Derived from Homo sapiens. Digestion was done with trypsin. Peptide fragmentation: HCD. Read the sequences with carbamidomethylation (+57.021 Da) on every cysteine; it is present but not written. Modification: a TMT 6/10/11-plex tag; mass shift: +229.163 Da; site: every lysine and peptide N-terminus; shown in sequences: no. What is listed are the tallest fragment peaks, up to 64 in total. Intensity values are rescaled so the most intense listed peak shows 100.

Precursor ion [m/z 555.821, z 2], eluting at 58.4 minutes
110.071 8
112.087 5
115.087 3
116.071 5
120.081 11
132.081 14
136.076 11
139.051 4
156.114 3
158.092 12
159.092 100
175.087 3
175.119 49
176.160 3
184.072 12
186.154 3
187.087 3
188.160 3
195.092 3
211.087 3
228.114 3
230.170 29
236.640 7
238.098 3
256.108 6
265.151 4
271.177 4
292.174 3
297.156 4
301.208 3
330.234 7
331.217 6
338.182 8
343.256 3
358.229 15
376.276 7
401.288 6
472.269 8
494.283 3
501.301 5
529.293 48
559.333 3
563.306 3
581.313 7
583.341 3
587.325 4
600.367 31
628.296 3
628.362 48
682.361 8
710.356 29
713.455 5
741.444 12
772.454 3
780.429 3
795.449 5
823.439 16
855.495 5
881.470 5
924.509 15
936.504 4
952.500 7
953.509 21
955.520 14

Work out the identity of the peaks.
mz,ion
112.087,Imm-R-NH3
136.076,Imm-Y
158.092,y1-NH3
175.119,y1
230.170,whole tag
271.177,y2-NH3
331.217,b1
401.288,y3
494.283,b2
563.306,b3-H2O
581.313,b3
682.361,a4
710.356,b4
780.429,y6
795.449,a5
823.439,b5

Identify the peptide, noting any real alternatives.
TYSELLR, 0.99